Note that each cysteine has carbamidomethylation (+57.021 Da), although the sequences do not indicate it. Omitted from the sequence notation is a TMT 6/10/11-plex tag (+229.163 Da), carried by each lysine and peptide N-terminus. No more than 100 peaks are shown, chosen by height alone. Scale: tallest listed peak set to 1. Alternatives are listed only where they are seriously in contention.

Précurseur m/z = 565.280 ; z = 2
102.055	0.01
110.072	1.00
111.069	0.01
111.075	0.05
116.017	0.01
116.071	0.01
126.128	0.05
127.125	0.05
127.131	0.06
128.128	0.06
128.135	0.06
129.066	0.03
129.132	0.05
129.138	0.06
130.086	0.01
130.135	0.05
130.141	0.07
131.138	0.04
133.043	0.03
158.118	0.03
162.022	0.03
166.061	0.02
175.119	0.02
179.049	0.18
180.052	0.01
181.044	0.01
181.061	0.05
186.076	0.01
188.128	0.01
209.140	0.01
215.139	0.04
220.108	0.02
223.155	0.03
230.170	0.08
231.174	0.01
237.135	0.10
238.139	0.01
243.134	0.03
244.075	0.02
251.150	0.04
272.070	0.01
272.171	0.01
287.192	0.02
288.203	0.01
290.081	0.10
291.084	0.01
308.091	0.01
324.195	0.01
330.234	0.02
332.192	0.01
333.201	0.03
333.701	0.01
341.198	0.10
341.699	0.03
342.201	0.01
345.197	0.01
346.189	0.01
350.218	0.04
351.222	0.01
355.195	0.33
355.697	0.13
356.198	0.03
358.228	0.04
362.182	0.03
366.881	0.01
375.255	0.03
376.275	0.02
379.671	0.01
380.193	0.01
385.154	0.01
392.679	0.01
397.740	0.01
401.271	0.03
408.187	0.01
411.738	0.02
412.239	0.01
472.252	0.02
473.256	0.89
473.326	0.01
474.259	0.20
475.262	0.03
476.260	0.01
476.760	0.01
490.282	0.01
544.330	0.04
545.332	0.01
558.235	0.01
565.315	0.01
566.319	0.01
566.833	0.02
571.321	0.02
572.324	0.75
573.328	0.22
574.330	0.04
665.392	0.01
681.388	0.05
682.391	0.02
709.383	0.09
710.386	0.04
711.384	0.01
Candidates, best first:
  GADVHLEC, confident
PTMs: only the fixed ones
Molecular formula: C44[13C]4H77N12[15N]O16S
Calculated mass: 1128.5436 Da
Bond coverage: 7 of 7
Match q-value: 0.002
Source protein: Titin (Ttn, A2ASS6)
Position in protein: 8301-8308
Observed mass: 1128.545 Da
Cleavage: one end was not made by the enzyme
Order taken from the database: none
Matched peaks: 179.049 (y(1)), 308.091 (y(2)), 558.235 (y(4)), 287.192 (b(1)), 358.228 (b(2)), 473.256 (b(3)), 572.324 (b(4)), 709.383 (b(5)), 355.195 (b(5)²⁺), 411.738 (b(6)²⁺), 290.081 (y(2)-H2O), 346.189 (b(5)-H2O²⁺), 330.234 (a(2)), 544.330 (a(4)), 681.388 (a(5)), 209.140 (int. VH-CO), 215.139 (int. LE-CO), 223.155 (int. HL-CO), 237.135 (int. VH), 243.134 (int. LE), 251.150 (int. HL), 350.218 (int. VHL), 362.182 (int. HLE-H2O), 380.193 (int. HLE), 102.055 (immonium E), 110.072 (immonium H), 133.043 (immonium C(cam)), 230.170 (tag ion), 126.128 (reporter), 127.125 (reporter), 127.131 (reporter), 128.128 (reporter), 128.135 (reporter), 129.132 (reporter), 129.138 (reporter), 130.135 (reporter), 130.141 (reporter), 131.138 (reporter), 111.075 (immonium H iso1), 180.052 (y(1) iso1), 231.174 (tag ion iso1), 238.139 (int. VH iso1), 291.084 (y(2)-H2O iso1), 351.222 (int. VHL iso1), 355.697 (b(5)²⁺ iso1), 356.198 (b(5)²⁺ iso2), 412.239 (b(6)²⁺ iso1), 474.259 (b(3) iso1), 475.262 (b(3) iso2), 476.260 (b(3) iso3), 545.332 (a(4) iso1), 573.328 (b(4) iso1), 574.330 (b(4) iso2), 682.391 (a(5) iso1), 710.386 (b(5) iso1), 711.384 (b(5) iso2)

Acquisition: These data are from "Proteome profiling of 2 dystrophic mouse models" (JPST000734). Species of origin: Mus musculus. Sample conditions: strain: C57BL/6 background; material: tibialis anterior muscle; health: mixed: healthy and Duchenne muscular dystrophy models; time: 16 weeks of age; multiplexed genotypes: wild type, mdx, mdx52 (3 mice each); fraction: IEF fraction 28. Cleavage enzyme: trypsin. The spectra come from Q Exactive, and fragmentation was by HCD.